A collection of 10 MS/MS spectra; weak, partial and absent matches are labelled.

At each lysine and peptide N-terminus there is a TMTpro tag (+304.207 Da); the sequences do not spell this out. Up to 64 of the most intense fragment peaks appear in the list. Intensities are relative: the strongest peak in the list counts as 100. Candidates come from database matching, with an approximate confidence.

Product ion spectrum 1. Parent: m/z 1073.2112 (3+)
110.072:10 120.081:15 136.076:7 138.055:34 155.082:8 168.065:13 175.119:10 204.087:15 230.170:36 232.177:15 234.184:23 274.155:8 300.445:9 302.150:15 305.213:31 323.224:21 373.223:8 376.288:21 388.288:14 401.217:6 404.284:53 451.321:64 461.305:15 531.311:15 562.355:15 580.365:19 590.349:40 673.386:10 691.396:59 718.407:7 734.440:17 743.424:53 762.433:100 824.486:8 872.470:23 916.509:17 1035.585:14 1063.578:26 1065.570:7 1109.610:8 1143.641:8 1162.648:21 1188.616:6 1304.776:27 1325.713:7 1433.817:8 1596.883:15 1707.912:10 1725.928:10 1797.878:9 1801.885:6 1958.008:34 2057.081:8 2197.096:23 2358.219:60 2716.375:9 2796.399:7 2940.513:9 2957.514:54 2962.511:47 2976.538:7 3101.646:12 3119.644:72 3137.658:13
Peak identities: 762.433 -> b5 | 451.321 -> y1 | 2358.219 -> y14-H3PO4 | 691.396 -> b4 | 404.284 -> b1 | 743.424 -> y3 | 590.349 -> b3 | 1958.008 -> y10-H3PO4 | 305.213 -> cleaved tag | 1304.776 -> y5 | 1063.578 -> b8 | 872.470 -> y4 | 1162.648 -> b9 | 376.288 -> a1 | 580.365 -> y2 | 734.440 -> a5 | 916.509 -> b7 | 302.150 -> int PGF | 1596.883 -> y7 | 120.081 -> imm(F) | 461.305 -> b2 | 562.355 -> a3 | 1035.585 -> a8 | 1725.928 -> y8 | 1707.912 -> y8-H2O | 673.386 -> b4-H2O | 2716.375 -> y18-H3PO4 | 155.082 -> int PG | 1433.817 -> y6 | 2057.081 -> y11-H3PO4 | 136.076 -> imm(Y) | 1325.713 -> b10 | 401.217 -> int PGFV
First choice: VGETAPGFVYS[Phospho]EYEKEYEK - 99%
PTMs: phosphorylation on S11
Precursor mass error: +0.9 ppm

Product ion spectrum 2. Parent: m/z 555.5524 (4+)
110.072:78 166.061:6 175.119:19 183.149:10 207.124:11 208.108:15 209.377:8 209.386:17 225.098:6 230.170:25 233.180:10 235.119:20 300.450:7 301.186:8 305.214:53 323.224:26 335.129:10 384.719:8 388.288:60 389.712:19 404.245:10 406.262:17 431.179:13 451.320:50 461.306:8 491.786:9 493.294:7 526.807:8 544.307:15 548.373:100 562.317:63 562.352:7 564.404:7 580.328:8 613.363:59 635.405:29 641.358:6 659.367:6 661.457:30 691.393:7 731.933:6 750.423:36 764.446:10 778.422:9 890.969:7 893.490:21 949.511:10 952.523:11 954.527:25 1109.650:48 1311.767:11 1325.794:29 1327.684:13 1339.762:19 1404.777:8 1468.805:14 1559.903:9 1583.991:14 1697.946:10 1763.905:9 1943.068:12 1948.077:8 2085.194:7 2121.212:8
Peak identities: 548.373 -> y2 | 110.072 -> imm(H) | 562.317 -> b3-H3PO4 | 305.214 -> cleaved tag | 451.320 -> y1 | 635.405 -> y3 | 1325.794 -> y6 | 893.490 -> y5 | 406.262 -> b1 | 764.446 -> y4 | 778.422 -> int KEES | 1559.903 -> y8 | 493.294 -> b2 | 691.393 -> int KEE | 731.933 -> y7++ | 659.367 -> b4-H3PO4
First choice: TSS[Phospho]PHKEESPK - 98%
PTMs: phosphorylation on S3
Precursor mass error: -0.5 ppm

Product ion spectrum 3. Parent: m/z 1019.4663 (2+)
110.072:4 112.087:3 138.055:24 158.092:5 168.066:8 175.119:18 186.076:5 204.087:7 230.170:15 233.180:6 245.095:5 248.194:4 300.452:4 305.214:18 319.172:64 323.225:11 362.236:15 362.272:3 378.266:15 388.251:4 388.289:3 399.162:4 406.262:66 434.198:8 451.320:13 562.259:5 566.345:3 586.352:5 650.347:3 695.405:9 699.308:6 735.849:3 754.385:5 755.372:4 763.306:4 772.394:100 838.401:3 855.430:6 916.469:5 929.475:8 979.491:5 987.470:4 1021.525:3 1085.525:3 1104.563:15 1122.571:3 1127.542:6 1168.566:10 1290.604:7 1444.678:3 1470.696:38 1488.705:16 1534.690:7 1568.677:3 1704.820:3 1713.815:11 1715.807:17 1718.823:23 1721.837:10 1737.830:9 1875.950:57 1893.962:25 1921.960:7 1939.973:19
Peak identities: 772.394 -> y7 | 406.262 -> b1 | 319.172 -> y3 | 305.214 -> cleaved tag | 175.119 -> y1 | 378.266 -> a1 | 1168.566 -> b8-H3PO4 | 434.198 -> y4 | 1290.604 -> y12-H3PO4 | 1534.690 -> y14-H3PO4 | 855.430 -> y8-H3PO4 | 1127.542 -> y11-H3PO4 | 245.095 -> int PM[Oxidation] | 562.259 -> y5 | 586.352 -> b3-CH4SO | 754.385 -> y7-H2O | 158.092 -> y1-NH3 | 987.470 -> p-CH4SO++ | 755.372 -> y7-NH3 | 1568.677 -> y14-CH4SO | 1021.525 -> b7-CH4SO | 1085.525 -> b7 | 112.087 -> imm(R-NH3) | 650.347 -> b3
First choice: TPM[Oxidation]YGSQT[Phospho]PLQDGSR - 99%
PTMs: oxidation on M3 and phosphorylation on T8
Precursor mass error: -0.9 ppm

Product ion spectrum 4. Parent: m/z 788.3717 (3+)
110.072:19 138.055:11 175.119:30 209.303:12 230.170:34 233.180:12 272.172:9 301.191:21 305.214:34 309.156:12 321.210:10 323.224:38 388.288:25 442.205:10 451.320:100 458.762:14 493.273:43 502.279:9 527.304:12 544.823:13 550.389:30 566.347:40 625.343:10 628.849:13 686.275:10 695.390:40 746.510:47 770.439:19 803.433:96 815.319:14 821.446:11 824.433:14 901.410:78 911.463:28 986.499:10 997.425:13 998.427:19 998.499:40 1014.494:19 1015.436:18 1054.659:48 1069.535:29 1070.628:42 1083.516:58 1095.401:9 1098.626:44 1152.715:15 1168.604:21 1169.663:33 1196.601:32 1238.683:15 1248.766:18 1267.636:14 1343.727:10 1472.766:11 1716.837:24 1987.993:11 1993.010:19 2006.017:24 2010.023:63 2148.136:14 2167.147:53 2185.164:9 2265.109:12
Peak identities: 451.320 -> y1 | 803.433 -> b5-H3PO4 | 901.410 -> b5 | 1083.516 -> b7-H3PO4 | 695.390 -> y3 | 998.499 -> y6 | 566.347 -> y2 | 305.214 -> cleaved tag | 1196.601 -> b8-H3PO4 | 1069.535 -> y7 | 911.463 -> y5 | 301.191 -> b3-H3PO4++ | 1014.494 -> b6 | 1267.636 -> b9-H3PO4 | 458.762 -> b6-H3PO4++ | 824.433 -> y4 | 986.499 -> a6 | 442.205 -> b5-H2O++
First choice: RAS[Phospho]SDLS[Phospho]IASSEEDK - 95%
PTMs: phosphorylation on S3 and phosphorylation on S7
Precursor mass error: -0.8 ppm

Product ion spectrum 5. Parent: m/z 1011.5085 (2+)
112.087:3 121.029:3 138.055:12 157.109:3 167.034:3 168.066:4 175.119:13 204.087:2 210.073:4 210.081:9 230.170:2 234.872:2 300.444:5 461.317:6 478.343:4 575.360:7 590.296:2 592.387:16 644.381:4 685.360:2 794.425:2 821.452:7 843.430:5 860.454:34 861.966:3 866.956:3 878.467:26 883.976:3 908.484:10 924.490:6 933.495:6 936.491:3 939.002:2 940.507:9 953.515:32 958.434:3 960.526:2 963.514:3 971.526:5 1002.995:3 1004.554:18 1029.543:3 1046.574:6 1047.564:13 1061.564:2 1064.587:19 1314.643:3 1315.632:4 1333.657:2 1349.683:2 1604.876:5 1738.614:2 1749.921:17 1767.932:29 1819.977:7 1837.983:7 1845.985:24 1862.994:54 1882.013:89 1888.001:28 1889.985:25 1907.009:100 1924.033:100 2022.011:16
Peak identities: 860.454 -> b5-H3PO4 | 1064.587 -> y9 | 1749.921 -> b13-H3PO4 | 2022.011 -> p | 1047.564 -> y9-NH3 | 175.119 -> y1 | 575.360 -> b2 | 821.452 -> y7 | 461.317 -> b1 | 1046.574 -> y9-H2O | 644.381 -> b3-H3PO4 | 958.434 -> b5 | 112.087 -> imm(R-NH3) | 157.109 -> y1-H2O | 1002.995 -> p-NH3++ | 1349.683 -> y12-H3PO4 | 960.526 -> y8-NH3
First choice: RNS[Phospho]TDSRPVSVTYR - 80%; else RNST[Phospho]DSRPVSVTYR - 10%
Same sequence; the site is what is uncertain.

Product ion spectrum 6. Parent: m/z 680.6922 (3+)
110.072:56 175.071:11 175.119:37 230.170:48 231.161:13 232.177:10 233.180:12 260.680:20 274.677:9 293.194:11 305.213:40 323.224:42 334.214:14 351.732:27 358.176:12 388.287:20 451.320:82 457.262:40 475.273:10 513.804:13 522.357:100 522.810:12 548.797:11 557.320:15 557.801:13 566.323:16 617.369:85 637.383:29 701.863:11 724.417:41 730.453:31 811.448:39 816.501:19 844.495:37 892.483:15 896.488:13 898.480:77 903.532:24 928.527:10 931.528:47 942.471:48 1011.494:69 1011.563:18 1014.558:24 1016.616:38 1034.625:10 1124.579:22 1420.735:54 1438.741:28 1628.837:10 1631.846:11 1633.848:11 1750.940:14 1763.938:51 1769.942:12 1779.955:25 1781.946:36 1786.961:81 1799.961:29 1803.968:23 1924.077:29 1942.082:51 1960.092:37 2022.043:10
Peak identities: 522.357 -> y2 | 617.369 -> b3-H3PO4 | 451.320 -> y1 | 898.480 -> y6 | 1011.494 -> b6-H2O | 1420.735 -> b11-H3PO4 | 942.471 -> b5 | 931.528 -> b6-H3PO4 | 724.417 -> y4 | 305.213 -> cleaved tag | 811.448 -> y5 | 844.495 -> b5-H3PO4 | 730.453 -> b4-H3PO4 | 637.383 -> y3 | 1124.579 -> b7-H2O | 1011.563 -> y7 | 566.323 -> b8-H3PO4++ | 231.161 -> b1++ | 358.176 -> b3++ | 522.810 -> b7-H3PO4++ | 175.071 -> int SS | 274.677 -> b2++
First choice: RSS[Phospho]LNSISSSDAK - 90%; else RS[Phospho]SLNSISSSDAK - 10%
Same sequence; the site is what is uncertain.
PTMs: phosphorylation on S3
Precursor mass error: +0.1 ppm

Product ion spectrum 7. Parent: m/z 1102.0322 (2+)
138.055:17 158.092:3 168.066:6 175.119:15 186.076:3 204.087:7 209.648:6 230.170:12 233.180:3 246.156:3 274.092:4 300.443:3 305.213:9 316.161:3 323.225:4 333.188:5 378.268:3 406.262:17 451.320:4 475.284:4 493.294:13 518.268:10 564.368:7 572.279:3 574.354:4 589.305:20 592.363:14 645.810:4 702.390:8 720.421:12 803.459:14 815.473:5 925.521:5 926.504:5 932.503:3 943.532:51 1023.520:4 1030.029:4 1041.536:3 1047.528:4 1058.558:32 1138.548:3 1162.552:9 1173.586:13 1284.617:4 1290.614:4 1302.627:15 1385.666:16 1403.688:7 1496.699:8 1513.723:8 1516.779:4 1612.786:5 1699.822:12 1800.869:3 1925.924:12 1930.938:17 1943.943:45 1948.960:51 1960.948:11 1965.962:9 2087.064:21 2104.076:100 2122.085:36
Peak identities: 943.532 -> y9 | 1058.558 -> y10 | 589.305 -> y6 | 406.262 -> b1 | 1385.666 -> y13-H3PO4 | 1302.627 -> y12 | 175.119 -> y1 | 592.363 -> b3 | 803.459 -> b5-H3PO4 | 493.294 -> b2 | 1173.586 -> y11 | 720.421 -> b4 | 1699.822 -> y16-H3PO4 | 518.268 -> y5 | 305.213 -> cleaved tag | 1162.552 -> b8-H3PO4 | 702.390 -> y7 | 1513.723 -> y14-H3PO4 | 564.368 -> a3 | 1403.688 -> b10-H3PO4 | 815.473 -> y8 | 1612.786 -> y15-H3PO4 | 926.504 -> y9-NH3 | 333.188 -> y3 | 925.521 -> y9-H2O | 1047.528 -> b7-H3PO4 | 1290.614 -> b9-H3PO4 | 475.284 -> b2-H2O | 1284.617 -> y12-H2O | 1516.779 -> b11-H3PO4 | 574.354 -> b3-H2O | 572.279 -> y6-NH3 | 932.503 -> b6-H3PO4 | 316.161 -> y3-NH3 | 246.156 -> y2 | 1041.536 -> y10-NH3 | 378.268 -> a1 | 158.092 -> y1-NH3
First choice: TSVQT[Phospho]EDDQLIAGQSAR - 99%
PTMs: phosphorylation on T5
Precursor mass error: +0.4 ppm

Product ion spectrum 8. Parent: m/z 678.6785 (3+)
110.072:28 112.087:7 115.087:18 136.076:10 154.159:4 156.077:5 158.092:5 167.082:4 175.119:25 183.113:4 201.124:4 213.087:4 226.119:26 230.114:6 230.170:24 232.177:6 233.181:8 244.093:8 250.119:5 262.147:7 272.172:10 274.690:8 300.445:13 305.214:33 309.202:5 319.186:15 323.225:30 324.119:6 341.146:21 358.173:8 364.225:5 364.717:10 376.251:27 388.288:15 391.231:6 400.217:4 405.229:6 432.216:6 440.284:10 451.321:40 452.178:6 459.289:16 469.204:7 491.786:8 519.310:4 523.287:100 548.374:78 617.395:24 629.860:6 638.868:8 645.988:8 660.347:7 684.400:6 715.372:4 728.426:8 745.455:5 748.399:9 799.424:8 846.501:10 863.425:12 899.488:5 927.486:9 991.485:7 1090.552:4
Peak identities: 523.287 -> b2 | 548.374 -> y2 | 451.321 -> y1 | 305.214 -> cleaved tag | 376.251 -> b1 | 617.395 -> y3-H3PO4 | 341.146 -> int PQD | 459.289 -> b2-CH4SO | 863.425 -> b5 | 846.501 -> y5-H3PO4 | 748.399 -> b4 | 927.486 -> b6-CH4SO | 274.690 -> y2++ | 799.424 -> b5-CH4SO | 991.485 -> b6 | 469.204 -> int PQDQ | 684.400 -> b4-CH4SO | 309.202 -> y3-H3PO4++ | 745.455 -> y4-H3PO4 | 1090.552 -> b7 | 715.372 -> y3
First choice: AM[Oxidation]PQDQVTQS[Phospho]PK - 99%
PTMs: oxidation on M2 and phosphorylation on S10
Precursor mass error: -0.6 ppm

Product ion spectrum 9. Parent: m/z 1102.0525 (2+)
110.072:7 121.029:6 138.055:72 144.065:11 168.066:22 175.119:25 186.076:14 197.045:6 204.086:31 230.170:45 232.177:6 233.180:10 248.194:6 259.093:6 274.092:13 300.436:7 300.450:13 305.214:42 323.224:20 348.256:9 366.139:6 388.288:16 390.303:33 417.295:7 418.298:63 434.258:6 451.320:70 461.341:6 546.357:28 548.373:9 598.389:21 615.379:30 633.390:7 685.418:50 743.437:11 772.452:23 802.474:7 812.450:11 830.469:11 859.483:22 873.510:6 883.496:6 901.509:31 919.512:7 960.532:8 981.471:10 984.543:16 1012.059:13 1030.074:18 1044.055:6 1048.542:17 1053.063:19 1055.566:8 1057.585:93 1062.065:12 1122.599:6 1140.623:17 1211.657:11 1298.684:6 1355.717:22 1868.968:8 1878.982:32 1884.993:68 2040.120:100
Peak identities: 1057.585 -> y7 | 451.320 -> y1 | 418.298 -> b1 | 685.418 -> y3 | 305.214 -> cleaved tag | 390.303 -> a1 | 901.509 -> b7-H3PO4 | 615.379 -> b3-H3PO4 | 546.357 -> b2 | 772.452 -> y4 | 1355.717 -> y11-CH4SO | 859.483 -> y5 | 598.389 -> y2 | 1053.063 -> p-H3PO4++ | 1140.623 -> y8-CH4SO | 1048.542 -> b8-H3PO4 | 743.437 -> b5-H3PO4 | 830.469 -> b6-H3PO4 | 1211.657 -> y9-CH4SO | 981.471 -> b7-H2O | 960.532 -> y6 | 1298.684 -> y10-CH4SO
First choice: LQS[Phospho]AGSAM[Oxidation]PTSSSFK - 80%; else LQSAGS[Phospho]AM[Oxidation]PTSSSFK - 15%
Same sequence; the site is what is uncertain.

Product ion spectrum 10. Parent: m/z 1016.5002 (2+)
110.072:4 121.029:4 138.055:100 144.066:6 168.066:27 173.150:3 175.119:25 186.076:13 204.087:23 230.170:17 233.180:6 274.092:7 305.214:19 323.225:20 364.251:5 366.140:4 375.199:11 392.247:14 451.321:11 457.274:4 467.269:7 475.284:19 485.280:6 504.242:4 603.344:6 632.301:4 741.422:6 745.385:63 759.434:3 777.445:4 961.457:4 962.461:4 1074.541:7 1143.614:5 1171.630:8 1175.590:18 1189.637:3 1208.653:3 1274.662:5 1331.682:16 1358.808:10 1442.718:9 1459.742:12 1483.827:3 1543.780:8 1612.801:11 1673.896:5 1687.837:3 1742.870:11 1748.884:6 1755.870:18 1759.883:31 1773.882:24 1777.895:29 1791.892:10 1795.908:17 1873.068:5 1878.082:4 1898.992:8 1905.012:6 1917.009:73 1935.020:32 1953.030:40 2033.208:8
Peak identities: 745.385 -> y6 | 175.119 -> y1 | 475.284 -> b2-H3PO4 | 305.214 -> cleaved tag | 1175.590 -> y10 | 1331.682 -> y12 | 392.247 -> b1 | 1459.742 -> y13 | 375.199 -> y3 | 1442.718 -> y13-NH3 | 1074.541 -> y9 | 603.344 -> b3-H3PO4 | 1274.662 -> y11 | 364.251 -> a1 | 632.301 -> y5 | 504.242 -> y4 | 962.461 -> y8 M+1 | 961.457 -> y8 | 1189.637 -> b9-H3PO4 | 759.434 -> b5-H3PO4
First choice: ST[Phospho]QGVTLTDLQEAER - 95%
PTMs: phosphorylation on T2
Precursor mass error: +0.6 ppm

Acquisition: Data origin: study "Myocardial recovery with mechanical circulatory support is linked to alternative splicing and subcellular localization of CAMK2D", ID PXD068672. This one is from Homo sapiens. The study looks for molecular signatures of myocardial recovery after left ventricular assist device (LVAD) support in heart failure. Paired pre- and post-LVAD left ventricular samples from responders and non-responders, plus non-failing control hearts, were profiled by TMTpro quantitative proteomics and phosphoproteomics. Protein digestion was performed with trypsin. Data were collected on Q Exactive HF-X. Note that fragments of known charge are reported as if singly charged.